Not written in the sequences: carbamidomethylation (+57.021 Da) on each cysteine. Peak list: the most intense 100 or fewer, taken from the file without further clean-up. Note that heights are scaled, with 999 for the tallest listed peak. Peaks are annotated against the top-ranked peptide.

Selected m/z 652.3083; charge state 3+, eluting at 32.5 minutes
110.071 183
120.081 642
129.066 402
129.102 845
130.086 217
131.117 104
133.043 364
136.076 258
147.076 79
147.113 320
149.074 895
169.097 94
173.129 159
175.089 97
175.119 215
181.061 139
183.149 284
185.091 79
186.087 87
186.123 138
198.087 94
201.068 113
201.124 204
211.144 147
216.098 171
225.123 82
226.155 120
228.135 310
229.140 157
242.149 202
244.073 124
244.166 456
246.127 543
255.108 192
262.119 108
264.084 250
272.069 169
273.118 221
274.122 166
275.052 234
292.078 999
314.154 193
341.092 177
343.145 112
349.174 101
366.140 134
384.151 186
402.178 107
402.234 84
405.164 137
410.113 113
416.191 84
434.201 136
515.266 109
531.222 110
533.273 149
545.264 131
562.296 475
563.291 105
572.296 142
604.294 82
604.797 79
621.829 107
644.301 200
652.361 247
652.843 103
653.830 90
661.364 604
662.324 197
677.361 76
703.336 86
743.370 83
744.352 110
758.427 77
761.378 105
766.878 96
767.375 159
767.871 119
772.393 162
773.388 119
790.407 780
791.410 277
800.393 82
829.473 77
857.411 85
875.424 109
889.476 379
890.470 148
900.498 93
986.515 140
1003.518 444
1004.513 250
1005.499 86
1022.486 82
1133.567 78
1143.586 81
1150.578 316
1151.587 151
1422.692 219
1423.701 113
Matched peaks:
| m/z | ion |
|---|---|
| 147.11 | y1 +K |
| 349.17 | y3 +SD |
| 175.09 | y3^2 |
| 562.30 | y5 +GR |
| 661.36 | y6 +V |
| 790.41 | y7 +E |
| 889.48 | y8 +V |
| 1003.52 | y9 +N |
| 1150.58 | y10 +F |
| 1422.69 | y13 +GSQ |
| 292.08 | b2 +MC |
| 405.16 | b3 +I |
| 129.10 | y1-H2O |
| 130.09 | y1-NH3 |
| 545.26 | y5-NH3 |
| 772.39 | y7-H2O |
| 1133.57 | y10-NH3 |
| 703.34 | y13-NH3^2 |
| 766.88 | y14-H2O^2 |
| 767.38 | y14-NH3^2 |
| 264.08 | a2 |
| 255.11 | internal QGS-H2O |
| 273.12 | internal QGS |
| 402.18 | internal CIQ |
| 416.19 | internal GRSD |
| 120.08 | immonium F |
| 133.04 | immonium C(cam) |
| 767.87 | y14-NH3^2 13C |
| 791.41 | y7 13C |
| 1004.51 | y9 13C |
| 1151.59 | y10 13C |
| 1423.70 | y13 13C |
Match: MCIQGSQFNVEVGRSDK
Est. probability: 99%
Runners-up: none
PTMs: only the fixed ones | Molecular formula: C80H131N25O28S2 | Monoisotopic mass: 1953.9037 Da | Precursor mass error: -0.3 ppm | Backbone bonds with an ion: 11 of 16 | Precursor neutral mass: 1953.903 Da | Order taken from the database: M1-C2, G5-Q7, G13-R14, S15-D16

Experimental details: Sample details: run type: standard. Spectra were acquired by HCD fragmentation. Source: synthetic peptides.